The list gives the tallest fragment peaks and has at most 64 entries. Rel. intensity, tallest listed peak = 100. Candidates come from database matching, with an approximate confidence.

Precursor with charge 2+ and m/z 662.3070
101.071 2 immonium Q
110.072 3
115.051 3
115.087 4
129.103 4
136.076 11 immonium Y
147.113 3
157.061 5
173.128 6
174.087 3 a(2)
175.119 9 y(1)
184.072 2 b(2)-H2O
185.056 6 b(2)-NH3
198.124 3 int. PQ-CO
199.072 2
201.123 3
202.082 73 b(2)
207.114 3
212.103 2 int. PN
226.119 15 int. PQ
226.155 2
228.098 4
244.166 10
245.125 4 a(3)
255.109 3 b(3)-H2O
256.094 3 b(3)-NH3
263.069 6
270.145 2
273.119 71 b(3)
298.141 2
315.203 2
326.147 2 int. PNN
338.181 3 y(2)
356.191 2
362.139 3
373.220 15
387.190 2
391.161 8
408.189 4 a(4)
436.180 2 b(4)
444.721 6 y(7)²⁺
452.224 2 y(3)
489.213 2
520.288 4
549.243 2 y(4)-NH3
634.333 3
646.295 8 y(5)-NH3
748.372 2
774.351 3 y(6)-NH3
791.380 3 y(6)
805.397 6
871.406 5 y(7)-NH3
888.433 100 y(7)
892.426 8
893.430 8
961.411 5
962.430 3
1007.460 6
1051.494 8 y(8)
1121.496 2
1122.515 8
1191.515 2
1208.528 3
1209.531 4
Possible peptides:
* SNAYPQPNNYR, confident, 99%
PTMs: none | Elemental formula: C57H82N18O19 | Precursor mass error: -0.7 ppm | Explained intensity: 69% | Cleavages seen: 7 of 10 | Neutral mass: 1322.599 Da | Stretches of unproven order: S1-N2, Q6-N8

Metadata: Taxon: Drosophila melanogaster. The protein sample was treated with trypsin for digestion. Fragmentation by HCD; spectra measured on Q Exactive.